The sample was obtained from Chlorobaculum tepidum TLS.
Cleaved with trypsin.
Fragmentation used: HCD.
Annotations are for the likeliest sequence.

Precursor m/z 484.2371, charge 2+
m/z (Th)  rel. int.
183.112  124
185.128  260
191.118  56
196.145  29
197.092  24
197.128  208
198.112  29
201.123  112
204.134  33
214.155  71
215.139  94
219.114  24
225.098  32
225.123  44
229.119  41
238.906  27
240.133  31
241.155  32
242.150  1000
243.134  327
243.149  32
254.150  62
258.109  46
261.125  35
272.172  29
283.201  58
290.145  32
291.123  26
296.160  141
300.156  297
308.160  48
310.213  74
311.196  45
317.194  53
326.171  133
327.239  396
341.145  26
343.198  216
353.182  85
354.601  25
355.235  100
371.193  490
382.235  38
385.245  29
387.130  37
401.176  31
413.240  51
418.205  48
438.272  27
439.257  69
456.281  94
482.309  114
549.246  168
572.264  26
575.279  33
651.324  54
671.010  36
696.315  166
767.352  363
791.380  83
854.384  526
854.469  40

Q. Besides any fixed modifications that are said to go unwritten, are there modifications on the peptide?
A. No, none to report.

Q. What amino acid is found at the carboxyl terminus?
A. Arginine (R).

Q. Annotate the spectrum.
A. [(290.145, "y2"), (418.205, "y3"), (549.246, "y4"), (696.315, "y5"), (767.352, "y6"), (854.384, "y7"), (201.123, "b2"), (401.176, "y3-17"), (183.112, "b2-18"), (254.150, "b3-18")]

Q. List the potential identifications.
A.
1) ISAFMQDR (99%)

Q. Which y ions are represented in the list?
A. y2, y3, y4, y5, y6 and y7.